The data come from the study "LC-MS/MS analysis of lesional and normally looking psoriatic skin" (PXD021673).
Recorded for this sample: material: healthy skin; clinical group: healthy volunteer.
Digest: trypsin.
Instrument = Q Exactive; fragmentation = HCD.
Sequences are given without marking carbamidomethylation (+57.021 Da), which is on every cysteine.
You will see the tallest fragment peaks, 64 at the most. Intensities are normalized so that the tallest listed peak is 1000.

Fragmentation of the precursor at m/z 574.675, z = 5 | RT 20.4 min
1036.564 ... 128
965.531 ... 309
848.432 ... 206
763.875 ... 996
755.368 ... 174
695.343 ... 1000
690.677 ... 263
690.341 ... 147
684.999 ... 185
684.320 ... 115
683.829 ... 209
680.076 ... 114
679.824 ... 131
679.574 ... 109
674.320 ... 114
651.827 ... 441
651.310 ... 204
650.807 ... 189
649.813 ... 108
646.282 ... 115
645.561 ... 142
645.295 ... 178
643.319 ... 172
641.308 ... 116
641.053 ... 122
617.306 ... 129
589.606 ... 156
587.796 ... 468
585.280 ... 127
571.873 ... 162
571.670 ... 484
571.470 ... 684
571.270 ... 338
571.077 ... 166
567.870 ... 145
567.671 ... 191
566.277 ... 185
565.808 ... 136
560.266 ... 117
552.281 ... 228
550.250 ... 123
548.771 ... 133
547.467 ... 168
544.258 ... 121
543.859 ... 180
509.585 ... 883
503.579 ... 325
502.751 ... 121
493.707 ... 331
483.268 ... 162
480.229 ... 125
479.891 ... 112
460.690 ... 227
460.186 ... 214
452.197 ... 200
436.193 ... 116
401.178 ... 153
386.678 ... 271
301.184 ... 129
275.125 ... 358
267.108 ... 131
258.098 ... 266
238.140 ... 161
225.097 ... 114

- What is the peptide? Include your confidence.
  HHEASTHADISR[Deamidated]HSQAVQGQSEGSRR
Confidence: highly likely, 85%
Next best: other - less likely, 15%

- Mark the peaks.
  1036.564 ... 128 unassigned
965.531 ... 309 unassigned
848.432 ... 206 unassigned
763.875 ... 996 y14(2+)
755.368 ... 174 y14-17(2+)
695.343 ... 1000 y13(2+)
690.677 ... 263 y19(3+)
690.341 ... 147 unassigned
684.999 ... 185 unassigned
684.320 ... 115 b19(3+)
683.829 ... 209 unassigned
680.076 ... 114 unassigned
679.824 ... 131 unassigned
679.574 ... 109 unassigned
674.320 ... 114 y6-17
651.827 ... 441 y12(2+)
651.310 ... 204 unassigned
650.807 ... 189 unassigned
649.813 ... 108 unassigned
646.282 ... 115 unassigned
645.561 ... 142 unassigned
645.295 ... 178 unassigned
643.319 ... 172 y12-17(2+)
641.308 ... 116 unassigned
641.053 ... 122 unassigned
617.306 ... 129 unassigned
589.606 ... 156 b16(3+)
587.796 ... 468 y11(2+)
585.280 ... 127 unassigned
571.873 ... 162 p-17(5+)+3i
571.670 ... 484 p-17(5+)+2i
571.470 ... 684 p-17(5+)+i
571.270 ... 338 p-17(5+)
571.077 ... 166 p-18(5+)
567.870 ... 145 unassigned
567.671 ... 191 unassigned
566.277 ... 185 unassigned
565.808 ... 136 unassigned
560.266 ... 117 unassigned
552.281 ... 228 y10(2+)
550.250 ... 123 b10(2+)
548.771 ... 133 unassigned
547.467 ... 168 unassigned
544.258 ... 121 unassigned
543.859 ... 180 unassigned
509.585 ... 883 y14(3+)
503.579 ... 325 unassigned
502.751 ... 121 y9(2+)
493.707 ... 331 b9(2+)
483.268 ... 162 unassigned
480.229 ... 125 unassigned
479.891 ... 112 unassigned
460.690 ... 227 unassigned
460.186 ... 214 unassigned
452.197 ... 200 unassigned
436.193 ... 116 b8(2+)
401.178 ... 153 int(QGQS)
386.678 ... 271 unassigned
301.184 ... 129 unassigned
275.125 ... 358 b2
267.108 ... 131 int(HE)
258.098 ... 266 unassigned
238.140 ... 161 y4(2+)
225.097 ... 114 int(HS)

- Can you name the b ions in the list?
  b2, b8, b9, b10, b16 and b19.

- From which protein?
  Filaggrin (FLG, P20930), residues 2858 to 2883.